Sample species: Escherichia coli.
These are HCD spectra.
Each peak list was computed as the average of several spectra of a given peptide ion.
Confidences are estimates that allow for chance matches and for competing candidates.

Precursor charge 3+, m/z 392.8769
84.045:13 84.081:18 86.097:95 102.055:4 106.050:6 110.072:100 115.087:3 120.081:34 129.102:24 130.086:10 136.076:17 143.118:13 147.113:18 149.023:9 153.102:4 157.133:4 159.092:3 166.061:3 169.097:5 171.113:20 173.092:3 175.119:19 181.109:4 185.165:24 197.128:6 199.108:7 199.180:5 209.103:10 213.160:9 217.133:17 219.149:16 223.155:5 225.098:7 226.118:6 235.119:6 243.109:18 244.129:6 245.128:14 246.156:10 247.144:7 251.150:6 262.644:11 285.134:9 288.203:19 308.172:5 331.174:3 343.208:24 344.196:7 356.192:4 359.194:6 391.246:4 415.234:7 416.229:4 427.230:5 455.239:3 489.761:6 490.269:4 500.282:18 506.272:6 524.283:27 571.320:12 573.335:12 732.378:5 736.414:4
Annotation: 106.050 [y1], 243.109 [y2], 356.192 [y3], 427.230 [y4], 524.283 [y5], 262.644 [y5++], 331.174 [y6++], 732.378 [y7], 416.229 [y8++], 489.761 [y9++], 359.194 [y10+++], 199.108 [b2], 225.098 [y2-H2O], 506.272 [y5-H2O], 171.113 [a2], 169.097 [internal PA], 181.109 [internal AH-CO], 209.103 [internal AH], 217.133 [internal PF-CO], 219.149 [internal FV-CO], 223.155 [internal LH-CO], 235.119 [internal HP], 245.128 [internal PF], 247.144 [internal FV], 251.150 [internal LH], 308.172 [internal VAH], 344.196 [internal PFV], 415.234 [internal PFVA], 455.239 [internal FVAH], 86.097 [imm(L/I)], 110.072 [imm(H)], 120.081 [imm(F)], 490.269 [y9++ M+1]
Best hit: TPFVAHPALHS (confidence 99%)
PTMs: none
Molecular formula: C55H81N15O14
Calculated mass: 1175.6087 Da
Intensity explained: 59%
Bond coverage: 10 of 10
Protein: Diguanylate cyclase DgcP (dgcP, P76245)
Protein's organism: Escherichia coli
Order not fixed by the main ion series: none